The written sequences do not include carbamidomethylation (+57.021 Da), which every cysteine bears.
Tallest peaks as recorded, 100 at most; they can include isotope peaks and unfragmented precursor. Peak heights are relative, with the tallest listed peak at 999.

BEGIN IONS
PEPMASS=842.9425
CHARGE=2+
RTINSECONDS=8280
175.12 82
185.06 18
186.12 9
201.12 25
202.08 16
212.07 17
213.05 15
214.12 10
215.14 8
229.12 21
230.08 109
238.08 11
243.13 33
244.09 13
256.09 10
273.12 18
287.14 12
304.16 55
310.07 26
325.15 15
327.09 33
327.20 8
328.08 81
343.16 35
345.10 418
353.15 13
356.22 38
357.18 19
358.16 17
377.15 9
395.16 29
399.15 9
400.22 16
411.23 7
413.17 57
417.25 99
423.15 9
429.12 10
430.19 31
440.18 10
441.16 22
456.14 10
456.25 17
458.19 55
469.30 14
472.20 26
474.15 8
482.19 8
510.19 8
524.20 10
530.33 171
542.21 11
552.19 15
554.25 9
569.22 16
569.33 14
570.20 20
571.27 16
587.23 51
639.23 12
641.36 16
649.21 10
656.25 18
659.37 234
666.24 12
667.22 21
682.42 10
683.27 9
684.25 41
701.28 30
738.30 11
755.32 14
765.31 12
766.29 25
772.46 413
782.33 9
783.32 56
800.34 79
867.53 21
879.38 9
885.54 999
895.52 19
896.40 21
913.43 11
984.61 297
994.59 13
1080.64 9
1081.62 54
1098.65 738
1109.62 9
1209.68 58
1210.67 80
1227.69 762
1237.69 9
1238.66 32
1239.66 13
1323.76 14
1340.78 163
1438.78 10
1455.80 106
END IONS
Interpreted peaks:
175.12: y1+
186.12: internal-NV-CO
201.12: internal-DL-CO
202.08: a2+
212.07: b2-H2O+
213.05: b2-NH3+
214.12: internal-NV
215.14: internal-LE-CO
229.12: internal-DL
230.08: b2+
243.13: internal-LE
244.09: internal-EN
287.14: y2-NH3+
304.16: y2+
327.09: b3-H2O+
327.20: internal-NVL
328.08: b3-NH3+
343.16: internal-NDL
345.10: b3+
356.22: internal-LLE
357.18: internal-LEN
358.16: internal-DLE
400.22: y3-NH3+
417.25: y3+
430.19: a4+
440.18: b4-H2O+
441.16: b4-NH3+
456.25: internal-LENV
458.19: b4+
469.30: internal-LLEI
472.20: internal-NDLE
530.33: y4+
569.22: b5-H2O+
570.20: b5-NH3+
587.23: b5+
641.36: y5-H2O+
659.37: y5+
684.25: b6-NH3+
701.28: b6+
772.46: y6+
782.33: b7-H2O+
783.32: b7-NH3+
800.34: b7+
867.53: y7-H2O+
885.54: y7+
896.40: b8-NH3+
913.43: b8+
984.61: y8+
1080.64: y9-H2O+
1081.62: y9-NH3+
1098.65: y9+
1209.68: y10-H2O+
1210.67: y10-NH3+
1227.69: y10+
1323.76: y11-NH3+
1340.78: y11+
1438.78: y12-NH3+
1455.80: y12+
Candidate peptides:
1. DNDLENVLLEIIER (prob. 99%)
PTMs: none
Molecular formula: C72H121N19O27
Theoretical neutral mass: 1683.8679 Da
Precursor error: +1.5 ppm
Matched intensity: 91%
Backbone bonds with an ion: 12 of 13
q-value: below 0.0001
Measured neutral mass: 1683.870 Da
Order not fixed by the main ion series: D1-N2

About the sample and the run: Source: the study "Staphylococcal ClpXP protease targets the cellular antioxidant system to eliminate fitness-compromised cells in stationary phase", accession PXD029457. The specimen is from Staphylococcus aureus. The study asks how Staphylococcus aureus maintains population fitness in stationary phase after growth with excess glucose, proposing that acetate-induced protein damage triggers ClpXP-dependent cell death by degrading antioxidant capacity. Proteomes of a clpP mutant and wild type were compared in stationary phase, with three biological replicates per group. The protease here was trypsin. Source instrument: Orbitrap Fusion Lumos.